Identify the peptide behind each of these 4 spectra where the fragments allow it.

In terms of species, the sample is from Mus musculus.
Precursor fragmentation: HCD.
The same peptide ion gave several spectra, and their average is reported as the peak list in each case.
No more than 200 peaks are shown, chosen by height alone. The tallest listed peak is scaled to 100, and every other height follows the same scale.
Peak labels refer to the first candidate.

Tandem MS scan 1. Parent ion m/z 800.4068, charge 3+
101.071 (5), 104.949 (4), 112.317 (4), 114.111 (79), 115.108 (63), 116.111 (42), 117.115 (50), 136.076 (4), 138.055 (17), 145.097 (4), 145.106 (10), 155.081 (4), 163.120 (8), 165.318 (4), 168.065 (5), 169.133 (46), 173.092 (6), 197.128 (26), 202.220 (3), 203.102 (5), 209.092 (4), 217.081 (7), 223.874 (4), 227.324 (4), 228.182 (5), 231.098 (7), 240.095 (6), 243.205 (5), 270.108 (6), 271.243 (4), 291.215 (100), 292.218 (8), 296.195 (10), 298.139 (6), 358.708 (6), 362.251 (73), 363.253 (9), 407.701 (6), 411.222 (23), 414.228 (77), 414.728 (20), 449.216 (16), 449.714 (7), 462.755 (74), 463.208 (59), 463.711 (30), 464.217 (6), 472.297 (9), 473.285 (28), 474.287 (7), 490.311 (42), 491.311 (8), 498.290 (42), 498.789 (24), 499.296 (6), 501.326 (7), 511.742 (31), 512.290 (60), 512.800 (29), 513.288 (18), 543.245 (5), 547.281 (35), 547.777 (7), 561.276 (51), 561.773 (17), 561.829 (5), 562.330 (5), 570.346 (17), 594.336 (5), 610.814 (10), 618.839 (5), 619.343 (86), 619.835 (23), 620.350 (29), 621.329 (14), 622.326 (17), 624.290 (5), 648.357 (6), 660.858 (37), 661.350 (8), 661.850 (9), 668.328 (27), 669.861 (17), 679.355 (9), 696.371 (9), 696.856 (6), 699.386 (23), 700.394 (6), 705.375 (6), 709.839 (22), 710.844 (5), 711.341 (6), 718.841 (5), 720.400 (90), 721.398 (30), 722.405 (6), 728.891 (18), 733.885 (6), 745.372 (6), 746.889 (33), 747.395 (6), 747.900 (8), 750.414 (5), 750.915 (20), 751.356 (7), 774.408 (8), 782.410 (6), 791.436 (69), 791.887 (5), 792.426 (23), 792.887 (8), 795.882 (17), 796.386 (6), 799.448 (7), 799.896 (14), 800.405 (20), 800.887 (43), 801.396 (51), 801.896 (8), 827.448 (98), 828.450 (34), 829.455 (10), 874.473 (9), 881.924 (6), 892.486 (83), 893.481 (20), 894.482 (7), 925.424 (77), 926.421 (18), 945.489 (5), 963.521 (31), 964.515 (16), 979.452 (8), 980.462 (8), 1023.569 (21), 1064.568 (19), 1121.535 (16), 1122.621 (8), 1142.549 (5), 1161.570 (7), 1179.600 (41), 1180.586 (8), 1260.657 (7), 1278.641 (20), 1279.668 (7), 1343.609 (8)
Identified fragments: 291.22 y(1)+ +K(+144.10), 362.25 y(2)+ +A, 490.31 y(3)+ +Q, 619.34 y(4)+ +E, 720.40 y(5)+ +T, 791.44 y(6)+ +A, 892.49 y(7)+ +T, 963.52 y(8)+ +A, 1064.57 y(9)+ +T, 1179.60 y(10)+ +D, 501.33 b(3)+ +(+144.10)-RSL, 668.33 b(4)+ +S(+79.97), 925.42 b(6)+ +EQ, 463.21 b(6)++, 511.74 b(7)++ +P, 1121.54 b(8)+ +V, 561.28 b(8)++, 610.81 b(9)++ +V, 718.84 b(11)++ +DT, 472.30 y(3)-H2O+, 473.29 y(3)-NH3+, 774.41 y(6)-NH3+, 874.47 y(7)-H2O+, 1161.57 y(10)-H2O+, 1260.66 y(11)-H2O+, 728.89 y(13)-H2O++, 570.35 b(4)-H3PO4+, 699.39 b(5)-H3PO4+, 827.45 b(6)-H3PO4+, 414.23 b(6)-H3PO4++, 462.76 b(7)-H3PO4++, 1023.57 b(8)-H3PO4+, 512.29 b(8)-H3PO4++, 561.83 b(9)-H3PO4++, 669.86 b(11)-H3PO4++, 709.84 b(11)-H2O++, 705.38 b(12)-H3PO4++, 745.37 b(12)-H2O++, 795.88 b(13)-H2O++, 881.92 b(15)-H2O++, 800.41 parent+++, 145.10 int. TA-CO, 155.08 int. TA-H2O, 169.13 int. PV-CO, 173.09 int. TA, 197.13 int. PV, 203.10 int. TE-CO, 217.08 int. DT, 231.10 int. TE, 296.20 int. PVV, 411.22 int. PVVD, 101.07 Imm-Q, 145.11 whole tag, 114.11 reporter, 115.11 reporter, 116.11 reporter, 117.12 reporter, 292.22 y(1)+ 13C, 363.25 y(2)+ 13C, 414.73 b(6)-H3PO4++ 13C, 463.71 b(6)++ 13C, 464.22 b(6)++ 13C2, 474.29 y(3)-NH3+ 13C, 491.31 y(3)+ 13C, 512.80 b(8)-H3PO4++ 13C, 561.77 b(8)++ 13C, 562.33 b(9)-H3PO4++ 13C, 620.35 y(4)+ 13C, 700.39 b(5)-H3PO4+ 13C, 721.40 y(5)+ 13C, 722.41 y(5)+ 13C2, 792.43 y(6)+ 13C, 796.39 b(13)-H2O++ 13C, 828.45 b(6)-H3PO4+ 13C, 829.46 b(6)-H3PO4+ 13C2, 893.48 y(7)+ 13C, 894.48 y(7)+ 13C2, 926.42 b(6)+ 13C, 964.52 y(8)+ 13C, 1180.59 y(10)+ 13C
Proposed peptide: (+144.10)-RSLS(+79.97)EQPVVDTATATEQAK(+144.10), 0.90; else (+144.10)-RS(+79.97)LSEQPVVDTATATEQAK(+144.10), 0.05
The site of the modification is ambiguous.
Share of listed intensity explained: 75% | Protein match: Negative elongation factor E (Nelfe, P19426) | Protein positions: 48-66

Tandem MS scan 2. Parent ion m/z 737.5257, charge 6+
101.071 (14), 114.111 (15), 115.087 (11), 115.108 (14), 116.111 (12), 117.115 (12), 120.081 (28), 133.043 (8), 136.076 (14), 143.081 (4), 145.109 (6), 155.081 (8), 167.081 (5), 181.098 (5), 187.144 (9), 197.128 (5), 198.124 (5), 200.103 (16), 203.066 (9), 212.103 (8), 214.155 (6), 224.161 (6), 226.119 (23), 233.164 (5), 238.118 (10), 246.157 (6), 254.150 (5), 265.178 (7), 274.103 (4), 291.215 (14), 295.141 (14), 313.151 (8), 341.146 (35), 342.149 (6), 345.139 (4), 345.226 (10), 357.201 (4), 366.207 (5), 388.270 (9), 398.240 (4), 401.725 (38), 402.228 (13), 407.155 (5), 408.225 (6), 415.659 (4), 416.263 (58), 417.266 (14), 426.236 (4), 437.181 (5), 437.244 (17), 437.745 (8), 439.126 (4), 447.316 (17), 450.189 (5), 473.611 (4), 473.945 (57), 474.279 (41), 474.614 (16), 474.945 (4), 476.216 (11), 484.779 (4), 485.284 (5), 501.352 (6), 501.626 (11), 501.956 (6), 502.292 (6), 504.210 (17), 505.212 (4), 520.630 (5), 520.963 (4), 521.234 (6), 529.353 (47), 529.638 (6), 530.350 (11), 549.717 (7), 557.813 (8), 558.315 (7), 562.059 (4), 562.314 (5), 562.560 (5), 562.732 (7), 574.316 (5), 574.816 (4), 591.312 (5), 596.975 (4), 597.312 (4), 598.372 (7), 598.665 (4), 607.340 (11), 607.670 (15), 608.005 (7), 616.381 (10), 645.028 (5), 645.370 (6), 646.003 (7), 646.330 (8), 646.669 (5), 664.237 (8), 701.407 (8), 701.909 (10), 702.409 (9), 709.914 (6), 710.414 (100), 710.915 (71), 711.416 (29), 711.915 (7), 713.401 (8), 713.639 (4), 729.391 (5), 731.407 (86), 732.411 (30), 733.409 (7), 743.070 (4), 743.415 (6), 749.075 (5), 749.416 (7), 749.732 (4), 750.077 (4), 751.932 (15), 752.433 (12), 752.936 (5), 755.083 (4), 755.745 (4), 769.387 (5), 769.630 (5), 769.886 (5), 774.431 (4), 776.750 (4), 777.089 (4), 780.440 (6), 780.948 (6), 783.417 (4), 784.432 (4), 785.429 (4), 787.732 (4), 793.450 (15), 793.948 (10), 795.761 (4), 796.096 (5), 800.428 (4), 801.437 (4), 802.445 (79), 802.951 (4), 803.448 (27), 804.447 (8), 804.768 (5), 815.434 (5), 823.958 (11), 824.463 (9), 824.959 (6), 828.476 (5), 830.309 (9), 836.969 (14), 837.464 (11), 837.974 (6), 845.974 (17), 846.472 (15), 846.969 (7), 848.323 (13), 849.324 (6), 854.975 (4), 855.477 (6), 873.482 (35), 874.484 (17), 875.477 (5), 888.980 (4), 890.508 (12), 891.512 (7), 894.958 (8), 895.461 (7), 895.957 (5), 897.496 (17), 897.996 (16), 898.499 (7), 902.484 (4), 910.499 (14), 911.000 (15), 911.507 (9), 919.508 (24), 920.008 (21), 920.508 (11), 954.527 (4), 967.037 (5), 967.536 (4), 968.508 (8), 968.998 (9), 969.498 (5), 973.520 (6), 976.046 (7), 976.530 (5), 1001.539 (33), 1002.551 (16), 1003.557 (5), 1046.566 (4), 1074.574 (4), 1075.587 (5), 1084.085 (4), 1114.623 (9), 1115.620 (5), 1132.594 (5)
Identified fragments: 291.22 y(1)+ +K(+144.10), 447.32 y(2)+ +R, 224.16 y(2)++, 710.41 y(11)++, 473.95 y(11)+++, 894.96 y(14)++ +STT(+79.97), 596.98 y(14)+++, 646.00 y(15)+++ +F, 246.16 b(1)+ +(+144.10)-T, 345.23 b(2)+ +V, 416.26 b(3)+ +A, 616.38 b(5)+ +IS, 731.41 b(6)+ +D, 802.45 b(7)+ +A, 873.48 b(8)+ +A, 1001.54 b(9)+ +Q, 1114.62 b(10)+ +L, 701.41 y(11)-H2O++, 751.93 y(12)-H3PO4++, 845.97 y(14)-H3PO4++, 919.51 y(15)-H3PO4++, 976.05 y(16)-H3PO4++, 598.37 b(5)-H2O+, 713.40 b(6)-H2O+, 784.43 b(7)-H2O+, 855.48 b(8)-H2O+, 388.27 a(3)+, 115.09 int. AA-CO, 143.08 int. AA, 155.08 int. PG, 198.12 int. PQ-CO, 200.10 int. AQ, 203.07 int. SD, 212.10 int. PGG, 226.12 int. PQ, 274.10 int. SDA, 313.15 int. PGGT, 341.15 int. PQD, 345.14 int. SDAA, 407.16 int. QDY, 426.24 int. PGGTL, 439.13 int. DYC(+57.02), 504.21 int. PQDY, 664.24 int. PQDYC(+57.02), 101.07 Imm-Q, 120.08 Imm-F, 133.04 Imm-C(cam), 136.08 Imm-Y, 145.11 whole tag, 114.11 reporter, 115.11 reporter, 116.11 reporter, 117.12 reporter, 342.15 int. PQD 13C, 417.27 b(3)+ 13C, 474.28 y(11)+++ 13C, 474.61 y(11)+++ 13C2, 474.95 y(11)+++ 13C3, 505.21 int. PQDY 13C, 597.31 y(14)+++ 13C, 646.33 y(15)+++ 13C, 646.67 y(15)+++ 13C2, 701.91 y(11)-H2O++ 13C, 702.41 y(11)-H2O++ 13C2, 710.92 y(11)++ 13C, 711.42 y(11)++ 13C2, 711.92 y(11)++ 13C3, 732.41 b(6)+ 13C, 733.41 b(6)+ 13C2, 752.43 y(12)-H3PO4++ 13C, 752.94 y(12)-H3PO4++ 13C2, 785.43 b(7)-H2O+ 13C, 803.45 b(7)+ 13C, 804.45 b(7)+ 13C2, 846.47 y(14)-H3PO4++ 13C, 846.97 y(14)-H3PO4++ 13C2, 874.48 b(8)+ 13C, 875.48 b(8)+ 13C2, 895.46 y(14)++ 13C, 895.96 y(14)++ 13C2, 920.01 y(15)-H3PO4++ 13C, 920.51 y(15)-H3PO4++ 13C2, 1002.55 b(9)+ 13C, 1003.56 b(9)+ 13C2, 1115.62 b(10)+ 13C
Proposed peptide: (+144.10)-TVAISDAAQLPQDYC(+57.02)TT(+79.97)PGGTLFSTT(+79.97)PGGTRIIYDRK(+144.10), 0.50; else (+144.10)-TVAISDAAQLPQDYC(+57.02)TTPGGT(+79.97)LFSTT(+79.97)PGGTRIIYDRK(+144.10), 0.15; else (+144.10)-TVAISDAAQLPQDYC(+57.02)T(+79.97)TPGGTLFSTT(+79.97)PGGTRIIYDRK(+144.10), 0.15; else (+144.10)-TVAISDAAQLPQDY(+79.97)C(+57.02)TTPGGTLFSTT(+79.97)PGGTRIIYDRK(+144.10), 0.10
The site of the modification is ambiguous.
Protein match: Eukaryotic translation initiation factor 4E-binding protein 2 (Eif4ebp2, P70445) | Protein positions: 21-57

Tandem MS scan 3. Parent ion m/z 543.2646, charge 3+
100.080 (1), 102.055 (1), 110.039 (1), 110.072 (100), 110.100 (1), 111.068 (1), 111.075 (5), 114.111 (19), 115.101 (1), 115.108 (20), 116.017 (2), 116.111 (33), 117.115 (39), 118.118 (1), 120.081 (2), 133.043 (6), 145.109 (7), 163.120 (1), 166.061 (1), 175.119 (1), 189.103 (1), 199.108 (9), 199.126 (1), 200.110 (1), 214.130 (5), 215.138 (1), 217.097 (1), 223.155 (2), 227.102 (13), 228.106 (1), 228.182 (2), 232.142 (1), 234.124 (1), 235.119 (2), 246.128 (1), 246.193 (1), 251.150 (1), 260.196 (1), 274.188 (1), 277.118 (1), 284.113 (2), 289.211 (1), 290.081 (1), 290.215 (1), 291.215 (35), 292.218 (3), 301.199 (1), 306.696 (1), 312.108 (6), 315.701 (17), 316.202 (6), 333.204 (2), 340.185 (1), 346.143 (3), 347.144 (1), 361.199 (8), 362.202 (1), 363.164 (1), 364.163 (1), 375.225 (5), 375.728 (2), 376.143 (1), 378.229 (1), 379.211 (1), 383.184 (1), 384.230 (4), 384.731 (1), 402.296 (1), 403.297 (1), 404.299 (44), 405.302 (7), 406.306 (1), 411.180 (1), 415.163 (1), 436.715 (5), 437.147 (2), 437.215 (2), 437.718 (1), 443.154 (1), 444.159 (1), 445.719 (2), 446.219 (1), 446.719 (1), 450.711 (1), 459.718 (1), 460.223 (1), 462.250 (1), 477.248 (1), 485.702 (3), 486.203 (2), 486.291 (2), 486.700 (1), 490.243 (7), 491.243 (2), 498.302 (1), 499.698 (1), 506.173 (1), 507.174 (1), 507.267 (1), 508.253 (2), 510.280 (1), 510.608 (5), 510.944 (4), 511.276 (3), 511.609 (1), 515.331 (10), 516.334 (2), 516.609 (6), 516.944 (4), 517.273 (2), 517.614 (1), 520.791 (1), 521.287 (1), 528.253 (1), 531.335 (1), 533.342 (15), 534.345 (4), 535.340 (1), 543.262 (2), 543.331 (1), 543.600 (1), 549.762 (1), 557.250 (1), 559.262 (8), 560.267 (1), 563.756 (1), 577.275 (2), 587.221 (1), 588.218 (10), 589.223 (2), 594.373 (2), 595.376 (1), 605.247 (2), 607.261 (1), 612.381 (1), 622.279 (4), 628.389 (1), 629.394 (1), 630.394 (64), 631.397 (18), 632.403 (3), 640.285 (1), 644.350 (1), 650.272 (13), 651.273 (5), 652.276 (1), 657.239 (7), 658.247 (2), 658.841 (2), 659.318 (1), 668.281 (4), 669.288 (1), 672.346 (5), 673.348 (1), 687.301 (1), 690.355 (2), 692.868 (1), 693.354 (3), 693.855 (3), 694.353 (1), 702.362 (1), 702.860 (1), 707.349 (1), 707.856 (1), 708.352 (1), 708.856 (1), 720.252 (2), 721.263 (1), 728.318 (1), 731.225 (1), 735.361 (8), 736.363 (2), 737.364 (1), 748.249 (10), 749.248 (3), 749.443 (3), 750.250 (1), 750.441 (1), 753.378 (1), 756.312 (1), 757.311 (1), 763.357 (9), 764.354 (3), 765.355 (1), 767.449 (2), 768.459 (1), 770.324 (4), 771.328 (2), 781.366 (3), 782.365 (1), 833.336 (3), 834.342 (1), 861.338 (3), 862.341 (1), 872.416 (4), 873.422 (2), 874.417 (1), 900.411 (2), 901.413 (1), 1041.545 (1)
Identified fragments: 291.22 y(1)+ +K(+144.10), 404.30 y(2)+ +I, 533.34 y(3)+ +E, 630.39 y(4)+ +P, 315.70 y(4)++, 767.45 y(5)+ +H, 384.23 y(5)++, 520.79 y(7)++ +C(+57.02)L, 658.84 y(9)++ +FE, 312.11 b(1)+ +(+144.10)-S(+79.97), 588.22 b(3)+ +FE, 748.25 b(4)+ +C(+57.02), 861.34 b(5)+ +L, 499.70 b(6)++ +H, 274.19 y(1)-NH3+, 515.33 y(3)-H2O+, 612.38 y(4)-H2O+, 306.70 y(4)-H2O++, 749.44 y(5)-H2O+, 375.23 y(5)-H2O++, 361.20 b(2)-H3PO4+, 490.24 b(3)-H3PO4+, 650.27 b(4)-H3PO4+, 763.36 b(5)-H3PO4+, 900.41 b(6)-H3PO4+, 450.71 b(6)-H3PO4++, 563.76 b(8)-H3PO4++, 284.11 a(1)+, 720.25 a(4)+, 833.34 a(5)+, 510.61 parent-H3PO4+++, 543.26 parent+++, 199.11 int. PE-CO, 223.16 int. LH-CO, 227.10 int. PE, 235.12 int. HP, 251.15 int. LH, 277.12 int. FE, 290.08 int. EC(+57.02), 340.19 int. PEI, 364.16 int. HPE, 411.18 int. C(+57.02)LH, 437.15 int. FEC(+57.02), 477.25 int. LHPE, 102.06 Imm-E, 110.07 Imm-H, 120.08 Imm-F, 133.04 Imm-C(cam), 145.11 whole tag, 114.11 reporter, 115.10 reporter, 115.11 reporter, 116.11 reporter, 117.12 reporter, 111.08 Imm-H 13C, 118.12 reporter 13C, 200.11 int. PE-CO 13C, 228.11 int. PE 13C, 292.22 y(1)+ 13C, 316.20 y(4)++ 13C, 362.20 b(2)-H3PO4+ 13C, 375.73 y(5)-H2O++ 13C, 384.73 y(5)++ 13C, 405.30 y(2)+ 13C, 406.31 y(2)+ 13C2, 491.24 b(3)-H3PO4+ 13C, 510.94 parent-H3PO4+++ 13C, 511.28 parent-H3PO4+++ 13C2, 511.61 parent-H3PO4+++ 13C3, 516.33 y(3)-H2O+ 13C, 521.29 y(7)++ 13C, 534.35 y(3)+ 13C, 535.34 y(3)+ 13C2, 543.60 parent+++ 13C, 589.22 b(3)+ 13C, 631.40 y(4)+ 13C, 632.40 y(4)+ 13C2, 651.27 b(4)-H3PO4+ 13C, 652.28 b(4)-H3PO4+ 13C2, 721.26 a(4)+ 13C, 749.25 b(4)+ 13C, 750.25 b(4)+ 13C2, 750.44 y(5)-H2O+ 13C, 764.35 b(5)-H3PO4+ 13C, 765.36 b(5)-H3PO4+ 13C2, 768.46 y(5)+ 13C, 834.34 a(5)+ 13C, 862.34 b(5)+ 13C, 901.41 b(6)-H3PO4+ 13C
Proposed peptide: (+144.10)-S(+79.97)FEC(+57.02)LHPEIK(+144.10), 0.99
Share of listed intensity explained: 79% | Protein match: Complement factor I (Cfi, Q61129) | Protein positions: 93-102

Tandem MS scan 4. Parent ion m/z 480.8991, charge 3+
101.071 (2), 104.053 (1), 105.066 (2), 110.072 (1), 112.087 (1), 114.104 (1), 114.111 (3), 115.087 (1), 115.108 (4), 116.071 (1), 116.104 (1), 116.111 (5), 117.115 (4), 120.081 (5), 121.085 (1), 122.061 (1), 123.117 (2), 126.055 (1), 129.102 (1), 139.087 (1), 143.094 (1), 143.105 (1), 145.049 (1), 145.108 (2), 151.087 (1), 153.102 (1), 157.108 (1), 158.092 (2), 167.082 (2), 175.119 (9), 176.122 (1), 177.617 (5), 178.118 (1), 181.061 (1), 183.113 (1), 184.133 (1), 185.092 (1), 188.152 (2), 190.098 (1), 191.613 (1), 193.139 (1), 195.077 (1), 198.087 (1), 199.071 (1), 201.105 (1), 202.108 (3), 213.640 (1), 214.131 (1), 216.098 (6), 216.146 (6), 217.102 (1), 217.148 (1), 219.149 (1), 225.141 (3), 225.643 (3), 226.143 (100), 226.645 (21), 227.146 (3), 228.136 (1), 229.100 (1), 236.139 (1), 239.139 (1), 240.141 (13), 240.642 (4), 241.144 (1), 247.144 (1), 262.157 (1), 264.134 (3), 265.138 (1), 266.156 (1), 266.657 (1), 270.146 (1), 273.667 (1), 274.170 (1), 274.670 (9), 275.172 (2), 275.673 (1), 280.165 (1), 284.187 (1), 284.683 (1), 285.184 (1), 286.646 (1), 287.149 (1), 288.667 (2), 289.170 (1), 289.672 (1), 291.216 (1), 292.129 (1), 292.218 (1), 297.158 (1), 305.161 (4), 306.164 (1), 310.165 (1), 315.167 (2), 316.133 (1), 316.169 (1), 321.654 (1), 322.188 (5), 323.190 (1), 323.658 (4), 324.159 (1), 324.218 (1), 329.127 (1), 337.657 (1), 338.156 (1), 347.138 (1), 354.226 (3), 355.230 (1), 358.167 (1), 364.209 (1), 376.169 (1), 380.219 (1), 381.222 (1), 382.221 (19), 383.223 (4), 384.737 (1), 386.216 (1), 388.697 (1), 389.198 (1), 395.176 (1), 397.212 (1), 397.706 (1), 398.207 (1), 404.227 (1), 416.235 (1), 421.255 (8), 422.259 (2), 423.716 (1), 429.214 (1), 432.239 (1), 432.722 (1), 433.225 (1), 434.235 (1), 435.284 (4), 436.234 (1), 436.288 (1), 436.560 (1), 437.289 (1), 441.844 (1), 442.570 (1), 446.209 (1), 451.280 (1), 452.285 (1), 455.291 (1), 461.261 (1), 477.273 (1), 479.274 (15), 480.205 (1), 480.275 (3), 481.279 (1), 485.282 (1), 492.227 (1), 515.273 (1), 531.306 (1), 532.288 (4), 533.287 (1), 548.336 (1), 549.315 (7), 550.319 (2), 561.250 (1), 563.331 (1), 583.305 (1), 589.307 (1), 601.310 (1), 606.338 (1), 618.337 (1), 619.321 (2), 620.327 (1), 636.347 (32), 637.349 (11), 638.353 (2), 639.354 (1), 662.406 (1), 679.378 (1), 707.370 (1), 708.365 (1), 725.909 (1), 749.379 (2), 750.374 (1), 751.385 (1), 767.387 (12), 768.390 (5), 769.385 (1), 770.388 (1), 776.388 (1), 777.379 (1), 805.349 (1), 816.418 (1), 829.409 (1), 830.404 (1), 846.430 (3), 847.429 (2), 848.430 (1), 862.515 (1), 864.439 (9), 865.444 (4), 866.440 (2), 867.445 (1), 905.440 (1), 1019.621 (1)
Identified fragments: 175.12 y(1)+ +R, 322.19 y(2)+ +F, 421.26 y(3)+ +V, 549.32 y(4)+ +Q, 636.35 y(5)+ +S, 767.39 y(6)+ +M, 864.44 y(7)+ +P, 432.72 y(7)++, 216.15 b(1)+ +(+144.10)-A, 805.35 b(6)+, 157.11 y(1)-H2O+, 158.09 y(1)-NH3+, 305.16 y(2)-NH3+, 404.23 y(3)-NH3+, 531.31 y(4)-H2O+, 532.29 y(4)-NH3+, 618.34 y(5)-H2O+, 619.32 y(5)-NH3+, 310.17 y(5)-NH3++, 749.38 y(6)-H2O+, 846.43 y(7)-H2O+, 423.72 y(7)-H2O++, 382.22 b(3)-H3PO4+, 479.27 b(4)-H3PO4+, 707.37 b(6)-H3PO4+, 188.15 a(1)+, 198.09 int. SQ-H2O, 201.11 int. PM-CO, 216.10 int. SQ, 219.15 int. VF-CO, 228.14 int. QV, 229.10 int. PM, 247.14 int. VF, 297.16 int. SQV-H2O, 315.17 int. SQV, 316.13 int. PMS, 329.13 int. MSQ-H2O, 347.14 int. MSQ, 446.21 int. MSQV, 101.07 Imm-Q, 104.05 Imm-M, 112.09 Imm-R-NH3, 120.08 Imm-F, 145.11 whole tag, 114.10 reporter, 114.11 reporter, 115.11 reporter, 116.10 reporter, 116.11 reporter, 117.12 reporter, 121.09 Imm-F 13C, 176.12 y(1)+ 13C, 217.10 int. SQ 13C, 217.15 b(1)+ 13C, 306.16 y(2)-NH3+ 13C, 316.17 int. SQV 13C, 323.19 y(2)+ 13C, 383.22 b(3)-H3PO4+ 13C, 422.26 y(3)+ 13C, 433.23 y(7)++ 13C, 480.28 b(4)-H3PO4+ 13C, 481.28 b(4)-H3PO4+ 13C2, 533.29 y(4)-NH3+ 13C, 550.32 y(4)+ 13C, 620.33 y(5)-NH3+ 13C, 637.35 y(5)+ 13C, 638.35 y(5)+ 13C2, 639.35 y(5)+ 13C3, 708.37 b(6)-H3PO4+ 13C, 750.37 y(6)-H2O+ 13C, 751.39 y(6)-H2O+ 13C2, 768.39 y(6)+ 13C, 769.39 y(6)+ 13C2, 770.39 y(6)+ 13C3, 847.43 y(7)-H2O+ 13C, 848.43 y(7)-H2O+ 13C2, 865.44 y(7)+ 13C, 866.44 y(7)+ 13C2, 867.45 y(7)+ 13C3
Proposed peptide: (+144.10)-APS(+79.97)PPMSQVFR, 0.99
Share of listed intensity explained: 50% | Protein match: Eukaryotic translation initiation factor 4E transporter (Eif4enif1, Q9EST3) | Protein positions: 561-571